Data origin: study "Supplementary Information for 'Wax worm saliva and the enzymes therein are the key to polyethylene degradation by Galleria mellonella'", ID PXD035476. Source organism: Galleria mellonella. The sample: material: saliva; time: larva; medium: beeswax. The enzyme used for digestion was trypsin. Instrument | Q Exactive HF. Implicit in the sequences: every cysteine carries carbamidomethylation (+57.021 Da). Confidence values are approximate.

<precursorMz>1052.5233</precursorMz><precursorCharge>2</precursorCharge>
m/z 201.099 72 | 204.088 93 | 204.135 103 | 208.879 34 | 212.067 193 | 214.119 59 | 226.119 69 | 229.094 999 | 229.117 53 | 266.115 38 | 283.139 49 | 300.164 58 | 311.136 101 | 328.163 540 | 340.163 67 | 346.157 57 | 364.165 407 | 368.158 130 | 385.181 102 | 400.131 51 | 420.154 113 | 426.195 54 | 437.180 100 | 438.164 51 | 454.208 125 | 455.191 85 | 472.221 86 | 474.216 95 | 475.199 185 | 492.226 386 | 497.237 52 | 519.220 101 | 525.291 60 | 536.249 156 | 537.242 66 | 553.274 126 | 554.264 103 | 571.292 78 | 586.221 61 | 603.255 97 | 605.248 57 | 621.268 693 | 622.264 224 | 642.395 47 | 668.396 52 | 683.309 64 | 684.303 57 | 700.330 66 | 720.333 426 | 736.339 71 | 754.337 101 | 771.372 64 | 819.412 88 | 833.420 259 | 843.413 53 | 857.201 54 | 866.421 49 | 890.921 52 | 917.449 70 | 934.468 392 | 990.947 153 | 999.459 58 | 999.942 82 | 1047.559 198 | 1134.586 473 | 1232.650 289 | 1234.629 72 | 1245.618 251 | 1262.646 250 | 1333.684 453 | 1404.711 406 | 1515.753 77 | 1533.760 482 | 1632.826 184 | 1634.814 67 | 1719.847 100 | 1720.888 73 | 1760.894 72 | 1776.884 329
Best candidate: NNVGSVEAAQSLTLVEQCGK
Confidence: 99%
PTMs: only the fixed ones
Calculated monoisotopic mass: 2103.0266 Da
Precursor error: +2.6 ppm
Matched intensity: 77%
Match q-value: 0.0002
Precursor neutral mass: 2103.032 Da
Peak annotations: 204.135 = y2 +GK, 364.165 = y3 +C, 492.226 = y4 +Q, 621.268 = y5 +E, 720.333 = y6 +V, 833.420 = y7 +L, 934.468 = y8 +T, 1047.559 = y9 +L, 1134.586 = y10 +S, 1262.646 = y11 +Q, 1333.684 = y12 +A, 1404.711 = y13 +A, 1533.760 = y14 +E, 1632.826 = y15 +V, 1719.847 = y16 +S, 1776.884 = y17 +G, 229.094 = b2 +NN, 328.163 = b3 +V, 385.181 = b4 +G, 472.221 = b5 +S, 571.292 = b6 +V, 700.330 = b7 +E, 771.372 = b8 +A, 346.157 = y3-H2O, 474.216 = y4-H2O, 475.199 = y4-NH3, 603.255 = y5-H2O, 917.449 = y8-NH3, 1245.618 = y11-NH3, 1515.753 = y14-H2O, 212.067 = b2-NH3, 311.136 = b3-NH3, 368.158 = b4-NH3, 454.208 = b5-H2O, 455.191 = b5-NH3, 553.274 = b6-H2O, 554.264 = b6-NH3, 683.309 = b7-NH3, 754.337 = b8-NH3, 201.099 = a2, 300.164 = a3, 214.119 = internal NV, 229.117 = internal VE